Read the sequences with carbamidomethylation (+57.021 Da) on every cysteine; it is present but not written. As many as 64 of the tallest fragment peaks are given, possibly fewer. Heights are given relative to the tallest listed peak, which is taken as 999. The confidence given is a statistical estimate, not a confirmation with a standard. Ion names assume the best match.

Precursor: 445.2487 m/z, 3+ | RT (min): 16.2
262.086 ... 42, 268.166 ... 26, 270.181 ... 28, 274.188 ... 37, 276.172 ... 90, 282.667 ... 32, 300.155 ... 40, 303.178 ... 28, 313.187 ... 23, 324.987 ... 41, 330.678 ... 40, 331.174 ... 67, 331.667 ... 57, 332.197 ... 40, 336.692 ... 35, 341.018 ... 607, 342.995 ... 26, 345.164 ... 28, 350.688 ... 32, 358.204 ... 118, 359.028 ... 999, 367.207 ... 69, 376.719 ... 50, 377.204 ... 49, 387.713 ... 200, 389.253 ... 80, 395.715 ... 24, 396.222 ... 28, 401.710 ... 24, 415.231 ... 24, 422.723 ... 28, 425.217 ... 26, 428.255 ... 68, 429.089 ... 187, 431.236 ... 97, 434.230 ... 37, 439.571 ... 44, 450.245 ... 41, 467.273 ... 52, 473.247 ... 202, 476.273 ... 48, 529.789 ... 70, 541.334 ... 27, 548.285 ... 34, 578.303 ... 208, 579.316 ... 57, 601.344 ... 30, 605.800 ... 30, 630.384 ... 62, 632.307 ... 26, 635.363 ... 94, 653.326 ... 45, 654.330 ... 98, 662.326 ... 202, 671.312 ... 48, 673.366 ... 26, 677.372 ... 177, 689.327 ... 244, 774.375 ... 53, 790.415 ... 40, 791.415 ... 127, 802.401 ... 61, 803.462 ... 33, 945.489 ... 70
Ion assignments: 276.17 b2; 358.20 y6-H2O++; 367.21 y6++; 377.20 y3; 389.25 b3; 439.57 prec-NH3+++; 473.25 y8++; 476.27 y4; 529.79 b9++; 601.34 b5; 945.49 y8
Best candidate: FKIPDEKVTEK, probability 0.99
Modified residues: none | Molecular formula: C61H100N14O19 | Calculated mass: 1332.7289 Da | Mass error: -3.5 ppm | Matched intensity: 15% | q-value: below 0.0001

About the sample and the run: The sample derives from Myxococcus xanthus DK 1622. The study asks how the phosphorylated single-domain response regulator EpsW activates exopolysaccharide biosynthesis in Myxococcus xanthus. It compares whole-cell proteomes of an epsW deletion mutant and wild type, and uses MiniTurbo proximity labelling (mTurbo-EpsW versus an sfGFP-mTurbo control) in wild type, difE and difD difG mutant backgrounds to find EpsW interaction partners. Conditions of this sample: strain: DK1622 background; material: cells. Proteolysis was carried out with trypsin. The instrument in this experiment was Orbitrap Exploris 480; ions were fragmented by HCD.